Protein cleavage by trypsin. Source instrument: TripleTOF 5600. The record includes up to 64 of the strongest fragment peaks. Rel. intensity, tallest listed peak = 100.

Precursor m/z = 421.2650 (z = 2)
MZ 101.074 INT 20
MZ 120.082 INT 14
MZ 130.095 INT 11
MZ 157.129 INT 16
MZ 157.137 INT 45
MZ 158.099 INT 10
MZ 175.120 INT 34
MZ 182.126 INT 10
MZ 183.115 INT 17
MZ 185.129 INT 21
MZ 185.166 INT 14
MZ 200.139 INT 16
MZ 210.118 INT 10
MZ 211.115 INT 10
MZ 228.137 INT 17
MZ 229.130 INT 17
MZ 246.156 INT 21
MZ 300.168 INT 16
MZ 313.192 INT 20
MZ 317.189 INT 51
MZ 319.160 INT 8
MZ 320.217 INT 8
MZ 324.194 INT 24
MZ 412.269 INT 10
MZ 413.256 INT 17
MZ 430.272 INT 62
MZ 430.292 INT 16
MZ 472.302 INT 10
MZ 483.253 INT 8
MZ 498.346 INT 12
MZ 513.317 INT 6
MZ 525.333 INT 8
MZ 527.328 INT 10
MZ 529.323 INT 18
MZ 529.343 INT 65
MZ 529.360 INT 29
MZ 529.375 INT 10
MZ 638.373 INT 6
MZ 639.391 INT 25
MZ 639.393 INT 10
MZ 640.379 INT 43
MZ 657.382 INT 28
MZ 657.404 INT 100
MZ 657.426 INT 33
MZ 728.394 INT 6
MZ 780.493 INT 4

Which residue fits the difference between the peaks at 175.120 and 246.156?
The difference is 71.036, which corresponds to alanine (A), residue mass 71.037.

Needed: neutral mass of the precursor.
Neutral mass = 2 × (m/z − 1.00728) = 840.515 Da.

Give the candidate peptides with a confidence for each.
1) ALQVLAAR, probability 0.99

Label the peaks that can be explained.
175.120 (y1), 185.129 (b2), 229.130 (y2-NH3), 246.156 (y2), 300.168 (y3-NH3), 313.192 (b3), 317.189 (y3), 412.269 (y4-H2O), 413.256 (y4-NH3), 430.272 (y4), 525.333 (b5), 529.343 (y5), 640.379 (y6-NH3), 657.404 (y6)

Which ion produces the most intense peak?
The ion at m/z 657.404 is y6, corresponding to the last 6 residues (QVLAAR), charge 1+.